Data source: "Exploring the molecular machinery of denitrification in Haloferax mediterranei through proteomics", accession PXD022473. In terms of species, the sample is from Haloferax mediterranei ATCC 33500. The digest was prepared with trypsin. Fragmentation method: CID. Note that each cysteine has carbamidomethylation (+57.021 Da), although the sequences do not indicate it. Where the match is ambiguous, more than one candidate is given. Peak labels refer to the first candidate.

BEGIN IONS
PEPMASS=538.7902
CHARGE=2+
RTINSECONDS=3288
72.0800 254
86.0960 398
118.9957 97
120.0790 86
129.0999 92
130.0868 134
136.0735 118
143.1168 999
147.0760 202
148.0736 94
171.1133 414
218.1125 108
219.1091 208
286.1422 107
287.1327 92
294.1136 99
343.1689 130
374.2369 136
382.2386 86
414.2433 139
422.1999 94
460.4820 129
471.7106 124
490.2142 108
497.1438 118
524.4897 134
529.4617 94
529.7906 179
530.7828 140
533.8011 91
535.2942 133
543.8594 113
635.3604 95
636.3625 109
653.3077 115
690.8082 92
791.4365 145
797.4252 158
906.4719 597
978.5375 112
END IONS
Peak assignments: 374.2369 -> y3 | 635.3604 -> y5 | 791.4365 -> y7 | 906.4719 -> y8 | 171.1133 -> b2 | 286.1422 -> b3 | 130.0868 -> y1-NH3 | 143.1168 -> a2 | 529.7906 -> prec-H2O²⁺ | 72.0800 -> imm(V) | 86.0960 -> imm(L/I) | 120.0790 -> imm(F)
Putative peptide: AVDGVNFNIK (very likely, 90%)
Modifications: none; Molecular formula: C48H77N13O15; Monoisotopic mass: 1075.5662 Da; Precursor error: -0.3 ppm; Explained intensity: 52%; Cleavages seen: 4 of 9; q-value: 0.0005; Order taken from the database: A1-V2, G4-V5, N6-F7, N8-K10